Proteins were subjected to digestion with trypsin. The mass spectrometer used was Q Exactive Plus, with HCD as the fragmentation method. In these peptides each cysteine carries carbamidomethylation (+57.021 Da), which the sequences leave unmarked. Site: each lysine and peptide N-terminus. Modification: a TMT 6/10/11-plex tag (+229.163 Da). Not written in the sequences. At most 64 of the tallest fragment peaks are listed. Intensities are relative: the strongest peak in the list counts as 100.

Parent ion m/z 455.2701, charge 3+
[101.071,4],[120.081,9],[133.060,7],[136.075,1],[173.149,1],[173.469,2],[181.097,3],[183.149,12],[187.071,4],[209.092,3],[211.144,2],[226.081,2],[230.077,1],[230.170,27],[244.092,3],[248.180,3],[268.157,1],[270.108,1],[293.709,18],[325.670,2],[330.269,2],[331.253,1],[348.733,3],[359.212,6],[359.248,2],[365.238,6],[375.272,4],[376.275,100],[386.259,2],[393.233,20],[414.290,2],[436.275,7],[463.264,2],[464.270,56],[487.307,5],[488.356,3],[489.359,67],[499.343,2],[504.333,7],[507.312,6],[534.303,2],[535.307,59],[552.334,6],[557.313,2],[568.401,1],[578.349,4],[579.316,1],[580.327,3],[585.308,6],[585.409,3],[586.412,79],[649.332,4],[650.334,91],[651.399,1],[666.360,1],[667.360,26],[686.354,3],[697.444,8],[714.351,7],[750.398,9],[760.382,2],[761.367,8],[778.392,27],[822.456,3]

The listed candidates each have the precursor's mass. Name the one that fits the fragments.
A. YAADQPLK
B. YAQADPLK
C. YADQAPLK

A. Ion matches (b and y): 9 for A, 7 for B and 7 for C.

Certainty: 0.99
Matched peaks: y1 +K at 376.275, y2 +L at 489.359, y3 +P at 586.412, y3^2 at 293.709, b1 +Y at 393.233, b2 +A at 464.270, b3 +A at 535.307, b4 +D at 650.334, b5 +Q at 778.392, y1-NH3 at 359.248, y3-H2O at 568.401, y4-NH3 at 697.444, b5-H2O at 760.382, b5-NH3 at 761.367, a1 at 365.238, a2 at 436.275, a3 at 507.312, a5 at 750.398, PL-CO internal at 183.149, AD internal at 187.071, PL internal at 211.144, DQ internal at 244.092, imm Q at 101.071, imm Y at 136.075, whole tag at 230.170